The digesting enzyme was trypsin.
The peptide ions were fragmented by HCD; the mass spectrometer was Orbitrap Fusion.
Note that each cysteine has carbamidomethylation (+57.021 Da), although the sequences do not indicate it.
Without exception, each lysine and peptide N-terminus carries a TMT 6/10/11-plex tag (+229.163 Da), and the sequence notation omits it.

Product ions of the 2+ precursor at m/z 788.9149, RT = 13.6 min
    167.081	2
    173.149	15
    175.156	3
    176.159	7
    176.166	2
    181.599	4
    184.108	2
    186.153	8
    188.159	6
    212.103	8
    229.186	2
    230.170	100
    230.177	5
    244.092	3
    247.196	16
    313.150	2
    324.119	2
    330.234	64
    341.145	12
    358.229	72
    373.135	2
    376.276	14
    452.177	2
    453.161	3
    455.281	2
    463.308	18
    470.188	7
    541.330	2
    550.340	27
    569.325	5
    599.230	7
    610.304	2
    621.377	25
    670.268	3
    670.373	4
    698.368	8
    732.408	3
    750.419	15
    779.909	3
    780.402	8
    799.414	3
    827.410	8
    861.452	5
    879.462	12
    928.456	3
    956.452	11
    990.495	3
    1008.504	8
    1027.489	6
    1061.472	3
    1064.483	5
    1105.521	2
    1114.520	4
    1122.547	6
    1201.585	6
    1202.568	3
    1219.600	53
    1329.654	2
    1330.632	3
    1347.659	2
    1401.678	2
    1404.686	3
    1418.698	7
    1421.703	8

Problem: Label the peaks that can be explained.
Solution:
376.276 → y1
463.308 → y2
550.340 → y3
621.377 → y4
750.419 → y5
879.462 → y6
1008.504 → y7
1122.547 → y8
1219.600 → y9
610.304 → y9^2
358.229 → b1
455.281 → b2
569.325 → b3
698.368 → b4
827.410 → b5
956.452 → b6
1027.489 → b7
1114.520 → b8
732.408 → y5-18
861.452 → y6-18
990.495 → y7-18
1105.521 → y8-17
1201.585 → y9-18
1202.568 → y9-17
330.234 → a1
541.330 → a3
670.373 → a4
799.414 → a5
928.456 → a6
779.909 → parent-18^2
780.402 → parent-17^2
184.108 → internal PN-28
212.103 → internal PN
244.092 → internal NE
341.145 → internal PNE
373.135 → internal NEE
470.188 → internal PNEE
599.230 → internal PNEEE
670.268 → internal PNEEEA
230.170 → intact tag

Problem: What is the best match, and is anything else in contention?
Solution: QPNEEEASSK
Probability correct: 0.99

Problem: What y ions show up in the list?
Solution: y1, y2, y3, y4, y5, y6, y7, y8 and y9.

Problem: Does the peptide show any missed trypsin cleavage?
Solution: Count: 0.

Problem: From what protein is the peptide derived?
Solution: Splicing factor 3A subunit 1 (Sf3a1, D3ZQM0), residues 21 to 30.